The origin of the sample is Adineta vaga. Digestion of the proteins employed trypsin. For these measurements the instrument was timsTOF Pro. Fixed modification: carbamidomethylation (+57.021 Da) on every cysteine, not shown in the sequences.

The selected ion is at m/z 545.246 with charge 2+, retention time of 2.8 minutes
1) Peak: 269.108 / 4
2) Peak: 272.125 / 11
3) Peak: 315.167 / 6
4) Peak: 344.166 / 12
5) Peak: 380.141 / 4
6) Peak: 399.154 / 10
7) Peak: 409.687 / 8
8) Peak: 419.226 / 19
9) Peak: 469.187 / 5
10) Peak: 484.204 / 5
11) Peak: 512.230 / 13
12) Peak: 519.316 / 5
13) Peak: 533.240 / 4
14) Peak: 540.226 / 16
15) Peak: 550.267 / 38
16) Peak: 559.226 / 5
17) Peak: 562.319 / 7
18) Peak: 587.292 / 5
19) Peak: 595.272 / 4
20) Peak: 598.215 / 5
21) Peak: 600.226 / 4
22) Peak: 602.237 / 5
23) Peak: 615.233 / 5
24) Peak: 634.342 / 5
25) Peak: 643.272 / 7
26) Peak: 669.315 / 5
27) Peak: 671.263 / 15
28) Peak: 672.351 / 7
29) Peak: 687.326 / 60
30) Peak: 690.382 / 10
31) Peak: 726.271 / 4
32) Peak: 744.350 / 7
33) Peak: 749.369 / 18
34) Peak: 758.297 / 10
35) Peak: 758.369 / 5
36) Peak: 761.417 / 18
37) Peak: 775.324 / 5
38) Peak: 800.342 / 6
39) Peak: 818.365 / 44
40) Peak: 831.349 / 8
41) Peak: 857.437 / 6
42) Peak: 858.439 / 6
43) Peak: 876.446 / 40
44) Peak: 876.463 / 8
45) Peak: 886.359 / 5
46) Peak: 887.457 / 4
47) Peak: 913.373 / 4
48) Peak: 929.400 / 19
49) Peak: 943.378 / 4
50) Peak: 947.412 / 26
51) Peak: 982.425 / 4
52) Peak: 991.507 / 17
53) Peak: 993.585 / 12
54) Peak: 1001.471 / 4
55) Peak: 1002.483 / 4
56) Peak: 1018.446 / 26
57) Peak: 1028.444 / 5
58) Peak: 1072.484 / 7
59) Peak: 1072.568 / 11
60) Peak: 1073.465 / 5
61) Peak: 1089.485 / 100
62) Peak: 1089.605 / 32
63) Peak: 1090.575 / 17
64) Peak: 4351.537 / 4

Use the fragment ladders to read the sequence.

Taking the precursor at m/z 545.246 with its charge of 2+, we get a neutral mass of 1088.477 Da.

Here is the y series, read from the C-terminus and starting from water plus a proton (19.018):
y ion 419.226: +400.208 = a gap, not read here
y ion 550.267: +131.041 = M
y ion 687.326: +137.059 = H
y ion 818.365: +131.039 = M
y ion 947.412: +129.047 = E
y ion 1018.446: +71.034 = A
Between the last y ion and the whole peptide (MH+): 71.04 = A

Take a proton (1.007) as the start and read the b series from the N-terminus:
b ion 272.125: +271.118 = possibly D + R (order not shown)
b ion 540.226: +268.101 = possibly H + M (order not shown)
b ion 671.263: +131.037 = M
b ion 758.297: +87.034 = S
b ion 886.359: +128.062 = Q
b ion 943.378: +57.019 = G
Difference between MH+ less water and the last b ion: 128.10 = K

The match is the peptide AAEMHMSQGK. Its calculated mass is 1088.474 Da.

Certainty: 0.99
Fragment assignments: 419.226 -> y4, 550.267 -> y5, 687.326 -> y6, 344.166 -> y6++, 818.365 -> y7, 409.687 -> y7++, 947.412 -> y8, 1018.446 -> y9, 272.125 -> b3, 540.226 -> b5, 671.263 -> b6, 758.297 -> b7, 886.359 -> b8, 943.378 -> b9, 315.167 -> y3-NH3, 533.240 -> y5-NH3, 669.315 -> y6-H2O, 929.400 -> y8-H2O, 512.230 -> a5, 643.272 -> a6, 1089.485 -> precursor, 269.108 -> MH internal, 469.187 -> AEMH internal